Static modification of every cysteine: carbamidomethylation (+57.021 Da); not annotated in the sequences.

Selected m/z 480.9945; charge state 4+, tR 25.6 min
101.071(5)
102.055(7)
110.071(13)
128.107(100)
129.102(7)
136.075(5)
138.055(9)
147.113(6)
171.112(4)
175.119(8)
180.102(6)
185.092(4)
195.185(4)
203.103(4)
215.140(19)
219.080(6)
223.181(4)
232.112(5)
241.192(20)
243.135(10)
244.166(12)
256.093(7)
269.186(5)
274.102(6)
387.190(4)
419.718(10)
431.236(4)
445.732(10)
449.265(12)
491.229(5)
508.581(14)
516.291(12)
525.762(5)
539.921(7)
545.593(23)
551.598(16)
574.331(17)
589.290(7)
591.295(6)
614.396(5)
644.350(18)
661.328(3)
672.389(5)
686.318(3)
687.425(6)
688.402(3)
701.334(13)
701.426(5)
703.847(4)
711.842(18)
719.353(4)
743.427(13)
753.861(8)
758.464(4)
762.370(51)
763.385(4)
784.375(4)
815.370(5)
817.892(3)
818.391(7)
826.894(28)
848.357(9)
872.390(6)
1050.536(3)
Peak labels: a1 at 128.107, y13 2+ at 762.370, y14 2+ at 826.894, a2 at 241.192, internal LE-CO at 215.140, y12 2+ at 711.842, y5 at 644.350, y14 3+ at 551.598, y13 3+ at 508.581, Imm-H at 110.071, y4 at 516.291, internal LE at 243.135, y7 2+ at 419.718, y13-NH3 2+ at 753.861, y1 at 175.119, Imm-E at 102.055, y14-NH3 2+ at 818.391, y15 3+ at 589.290, Imm-Q at 101.071, y9 2+ at 525.762, b2 at 269.186, internal TT-H2O at 185.092, internal TT at 203.103, y14-H2O 2+ at 817.892, y11 2+ at 661.328
First choice: (+42.01)-LLETTDRPDGHQNNLR, probability 99%
Modified residues: acetylation on the N-terminus | Elemental formula: C79H129N27O29 | Mass error: +2.0 ppm | Share of listed intensity explained: 60% | Backbone bonds with an ion: 10 of 15 | Observed mass: 1919.949 Da

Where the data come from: Organism(s): Homo sapiens. Proteolysis was carried out with trypsin. Spectra were acquired by HCD fragmentation.